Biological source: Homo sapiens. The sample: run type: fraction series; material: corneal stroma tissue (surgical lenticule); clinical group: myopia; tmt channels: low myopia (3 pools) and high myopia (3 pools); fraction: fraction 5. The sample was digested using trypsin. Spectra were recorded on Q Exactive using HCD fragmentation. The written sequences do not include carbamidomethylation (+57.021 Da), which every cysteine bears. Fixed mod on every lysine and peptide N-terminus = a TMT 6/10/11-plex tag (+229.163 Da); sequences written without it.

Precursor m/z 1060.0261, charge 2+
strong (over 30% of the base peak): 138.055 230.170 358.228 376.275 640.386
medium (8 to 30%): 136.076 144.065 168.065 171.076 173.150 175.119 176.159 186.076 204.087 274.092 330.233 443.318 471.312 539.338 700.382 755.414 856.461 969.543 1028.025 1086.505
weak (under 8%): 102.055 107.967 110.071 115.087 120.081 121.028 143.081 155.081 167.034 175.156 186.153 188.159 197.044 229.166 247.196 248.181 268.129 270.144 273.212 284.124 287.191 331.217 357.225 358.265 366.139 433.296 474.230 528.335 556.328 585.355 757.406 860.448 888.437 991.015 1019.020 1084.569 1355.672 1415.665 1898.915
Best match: QIGGDGMM(ox)DITDTYK - 95%
Elemental formula: C84[13C]8H149N19[15N]2O31S2; Precursor mass error: -0.1 ppm; Backbone bonds with an ion: 14 of 14; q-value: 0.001; Source protein: Coagulation factor XIII A chain (F13A1, P00488); Position in protein: 469-483; Species: Homo sapiens
Labelled peaks:
376.275: y1
539.338: y2
640.386: y3
755.414: y4
856.461: y5
969.543: y6
1084.569: y7
358.228: b1
471.312: b2
528.335: b3
585.355: b4
700.382: b5
757.406: b6
888.437: b7
358.265: y1-H2O
1355.672: y10-CH4SO
1086.505: b9-CH4SO
1415.665: b12-CH4SO
330.233: a1
443.318: a2
860.448: a7
1028.025: precursor-CH4SO++
136.076: imm Y
230.170: whole tag